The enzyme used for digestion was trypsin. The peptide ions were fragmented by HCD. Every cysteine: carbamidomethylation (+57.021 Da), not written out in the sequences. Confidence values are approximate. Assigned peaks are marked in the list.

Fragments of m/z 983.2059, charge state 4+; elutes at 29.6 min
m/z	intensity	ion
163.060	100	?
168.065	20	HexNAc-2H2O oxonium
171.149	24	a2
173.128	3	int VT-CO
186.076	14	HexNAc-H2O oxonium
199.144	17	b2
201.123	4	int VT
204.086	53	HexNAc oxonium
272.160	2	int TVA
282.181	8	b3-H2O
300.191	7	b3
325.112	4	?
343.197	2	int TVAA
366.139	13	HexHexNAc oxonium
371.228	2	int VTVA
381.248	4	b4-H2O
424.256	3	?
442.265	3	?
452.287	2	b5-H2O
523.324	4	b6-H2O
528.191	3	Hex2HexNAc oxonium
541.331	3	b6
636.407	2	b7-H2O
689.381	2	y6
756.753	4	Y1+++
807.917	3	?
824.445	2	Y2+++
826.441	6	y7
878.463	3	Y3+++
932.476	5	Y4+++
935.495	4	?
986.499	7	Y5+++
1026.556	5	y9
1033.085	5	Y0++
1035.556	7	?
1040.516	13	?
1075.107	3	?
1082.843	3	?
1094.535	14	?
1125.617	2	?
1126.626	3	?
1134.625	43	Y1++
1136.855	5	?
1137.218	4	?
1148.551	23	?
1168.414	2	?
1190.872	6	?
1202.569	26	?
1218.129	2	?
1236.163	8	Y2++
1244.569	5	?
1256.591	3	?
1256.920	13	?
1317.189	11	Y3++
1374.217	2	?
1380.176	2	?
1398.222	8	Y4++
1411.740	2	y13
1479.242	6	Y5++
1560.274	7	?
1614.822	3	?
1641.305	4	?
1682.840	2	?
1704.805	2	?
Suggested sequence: VVTVAALGTN(+1864.63)ISIHKDEIGK
Match probability: 0.90
Molecular formula: C161H273N27O84; Calculated monoisotopic mass: 3928.7921 Da; Precursor error: +0.6 ppm; Explained intensity: 53%; Bonds covered: 7 of 19; Precursor neutral mass: 3928.794 Da; Order taken from the database: V4-A6, G8-I11, S12-I13, K15-K20